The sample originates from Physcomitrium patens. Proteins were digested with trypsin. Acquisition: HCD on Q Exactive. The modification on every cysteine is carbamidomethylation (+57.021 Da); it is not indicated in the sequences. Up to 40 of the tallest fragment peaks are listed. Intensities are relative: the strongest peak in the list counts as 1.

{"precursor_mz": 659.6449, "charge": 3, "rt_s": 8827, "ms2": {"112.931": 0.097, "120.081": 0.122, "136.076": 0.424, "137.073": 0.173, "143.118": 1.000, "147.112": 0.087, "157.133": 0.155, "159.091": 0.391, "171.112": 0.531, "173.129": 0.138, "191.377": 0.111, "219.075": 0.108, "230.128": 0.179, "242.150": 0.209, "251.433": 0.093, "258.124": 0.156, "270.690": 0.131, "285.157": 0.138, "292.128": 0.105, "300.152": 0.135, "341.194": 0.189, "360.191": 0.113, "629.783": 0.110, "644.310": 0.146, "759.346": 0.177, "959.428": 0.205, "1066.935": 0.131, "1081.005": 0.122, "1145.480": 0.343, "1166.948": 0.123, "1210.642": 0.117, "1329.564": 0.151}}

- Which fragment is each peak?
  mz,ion
147.112,y1 +K
341.194,y3 +HG
644.310,y6 +TAM
759.346,y7 +D
959.428,y9 +AE
1145.480,y11 +DA
629.783,y12++ +I
171.112,b2 +GL
242.150,b3 +A
143.118,a2
230.128,int WA-CO
258.124,int WA
292.128,int AGY
136.076,Imm-Y
159.091,Imm-W

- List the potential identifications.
  GLAGYWAIDAAEDTAMHGK [99%]

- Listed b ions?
  b2 and b3.